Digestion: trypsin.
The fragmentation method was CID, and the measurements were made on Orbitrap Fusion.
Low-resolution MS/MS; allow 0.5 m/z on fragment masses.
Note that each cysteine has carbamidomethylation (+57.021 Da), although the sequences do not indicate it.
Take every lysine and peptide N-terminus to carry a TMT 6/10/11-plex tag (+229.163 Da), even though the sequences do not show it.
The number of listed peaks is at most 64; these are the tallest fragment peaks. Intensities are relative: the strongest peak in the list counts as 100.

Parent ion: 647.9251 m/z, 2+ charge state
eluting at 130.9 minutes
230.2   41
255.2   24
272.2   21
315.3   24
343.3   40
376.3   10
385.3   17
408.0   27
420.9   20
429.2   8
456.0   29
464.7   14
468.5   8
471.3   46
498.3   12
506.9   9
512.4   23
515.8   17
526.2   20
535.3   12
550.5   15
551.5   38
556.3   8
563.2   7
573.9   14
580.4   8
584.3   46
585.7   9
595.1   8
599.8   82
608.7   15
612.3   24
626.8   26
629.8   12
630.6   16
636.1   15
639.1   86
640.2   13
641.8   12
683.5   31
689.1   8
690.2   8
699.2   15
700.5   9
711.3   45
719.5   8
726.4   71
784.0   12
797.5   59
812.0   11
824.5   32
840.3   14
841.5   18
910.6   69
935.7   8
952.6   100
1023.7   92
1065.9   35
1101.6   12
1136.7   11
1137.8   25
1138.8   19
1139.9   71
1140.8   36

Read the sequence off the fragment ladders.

The precursor ion (m/z 647.9251, charge 2+) has a neutral mass of 1293.836 Da.

For the y series, read from the C-terminus and start from water plus a proton (19.018):
y2 272.2: +253.2 = a gap that could be P + R
y3 385.3: +113.1 = L/I
y4 498.3: +113.0 = L/I
y5 612.3: +114.0 = N
y6 711.3: +99.0 = V
y7 824.5: +113.2 = L/I
y8 952.6: +128.1 = Q
Remaining mass between the last y ion and MH+: 342.2 = L/I with the terminal +229.16

With a proton (1.007) as the starting point, the b ladder from the N-terminus reads:
b1 343.3: +342.3 = L/I with the terminal +229.16
b2 471.3: +128.0 = Q
b3 584.3: +113.0 = L/I
b4 683.5: +99.2 = V
b5 797.5: +114.0 = N
b6 910.6: +113.1 = L/I
b7 1023.7: +113.1 = L/I
Interval from the last b ion to the full peptide (MH+ less H2O): 253.1 = a gap that could be P + R

The steps fix LQLVNLL[253.2 Da], where a mass stands for residues that they leave open. Each L may be isoleucine.

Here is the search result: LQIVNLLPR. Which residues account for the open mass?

- PR: calculated 253.154, observed 253.2
Peptide mass: 1293.834 Da (calculated).

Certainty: very high, 99%
Fragment ions: 255.2 [y_2-NH3], 272.2 [y_2], 315.3 [a_1], 343.3 [b_1], 385.3 [y_3], 468.5 [y_8-NH3++], 471.3 [b_2], 498.3 [y_4], 584.3 [b_3], 612.3 [y_5], 639.1 [parent-H2O++], 683.5 [b_4], 711.3 [y_6], 797.5 [b_5], 824.5 [y_7], 910.6 [b_6], 935.7 [y_8-NH3], 952.6 [y_8], 1023.7 [b_7]